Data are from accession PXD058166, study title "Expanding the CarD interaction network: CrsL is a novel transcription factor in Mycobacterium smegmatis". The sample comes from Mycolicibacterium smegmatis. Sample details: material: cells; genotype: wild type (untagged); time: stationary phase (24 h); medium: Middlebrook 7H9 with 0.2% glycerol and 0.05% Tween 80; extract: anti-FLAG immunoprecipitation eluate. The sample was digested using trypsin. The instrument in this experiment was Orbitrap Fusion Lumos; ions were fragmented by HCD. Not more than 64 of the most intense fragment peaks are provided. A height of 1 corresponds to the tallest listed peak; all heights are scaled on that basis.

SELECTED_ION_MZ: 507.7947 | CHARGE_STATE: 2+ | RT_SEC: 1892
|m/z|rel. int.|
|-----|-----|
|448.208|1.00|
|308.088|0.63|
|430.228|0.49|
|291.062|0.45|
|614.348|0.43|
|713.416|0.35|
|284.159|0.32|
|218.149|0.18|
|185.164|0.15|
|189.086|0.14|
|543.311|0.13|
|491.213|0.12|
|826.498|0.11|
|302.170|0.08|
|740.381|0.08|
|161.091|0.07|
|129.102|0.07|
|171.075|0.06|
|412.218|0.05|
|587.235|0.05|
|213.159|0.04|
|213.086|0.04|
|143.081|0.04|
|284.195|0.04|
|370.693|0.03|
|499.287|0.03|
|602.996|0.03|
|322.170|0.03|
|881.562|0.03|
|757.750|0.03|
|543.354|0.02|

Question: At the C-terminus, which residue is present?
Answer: Residue: lysine (K).

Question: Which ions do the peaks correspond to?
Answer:
y2 +AK: 218.149
y4 +PD: 430.228
y5 +I: 543.311
y6 +A: 614.348
y7 +V: 713.416
y8 +I: 826.498
b2 +ST: 189.086
b3 +I: 302.170
y1-H2O: 129.102
y4-H2O: 412.218
b2-H2O: 171.075
b3-H2O: 284.159
a2: 161.091
IV-CO internal: 185.164
PD internal: 213.086
IV internal: 213.159
IVA internal: 284.195

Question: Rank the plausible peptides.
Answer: STIVAIPDAK
Certainty: 99%

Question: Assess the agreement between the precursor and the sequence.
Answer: A theoretical m/z of 507.7951 puts the error at -0.9 ppm.